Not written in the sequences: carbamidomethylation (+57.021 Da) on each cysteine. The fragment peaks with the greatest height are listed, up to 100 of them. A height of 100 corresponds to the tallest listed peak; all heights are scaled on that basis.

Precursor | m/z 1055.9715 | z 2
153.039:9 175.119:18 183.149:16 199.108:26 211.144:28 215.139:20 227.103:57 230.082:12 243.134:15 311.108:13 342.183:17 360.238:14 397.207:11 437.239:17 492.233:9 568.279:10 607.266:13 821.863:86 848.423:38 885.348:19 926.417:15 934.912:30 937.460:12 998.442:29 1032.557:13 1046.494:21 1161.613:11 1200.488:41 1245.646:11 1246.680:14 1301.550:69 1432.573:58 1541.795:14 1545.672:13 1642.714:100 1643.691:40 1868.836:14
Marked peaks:
175.119	y1
183.149	internal-LP-28
199.108	internal-PE-28
211.144	internal-LP
215.139	a2
227.103	internal-PE
243.134	b2
342.183	internal-PLM
437.239	internal-LPEP
492.233	y3
568.279	internal-PEPLM
607.266	y4
821.863	y13^2
885.348	y6
926.417	y15-17^2
934.912	y15^2
998.442	y7
1200.488	y9
1301.550	y10
1432.573	y11
1545.672	y12
1642.714	y13
1868.836	y15
Proposed peptides:
#1 ELPEPLMTSDLYDDWMR (very high)
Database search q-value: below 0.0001
Residues the ladder does not order: E1-L2, P3-E4, S9-D10, Y12-D13, W15-M16

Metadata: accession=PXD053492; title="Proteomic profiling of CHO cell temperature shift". Sample from Cricetulus griseus. Sample details: strain: CHO-K1 (monoclonal antibody producing); material: cells; medium: SFM-II; treatment: 37 °C (no shift). The digestion used trypsin. Mass spectrometer Orbitrap Eclipse, fragmentation HCD.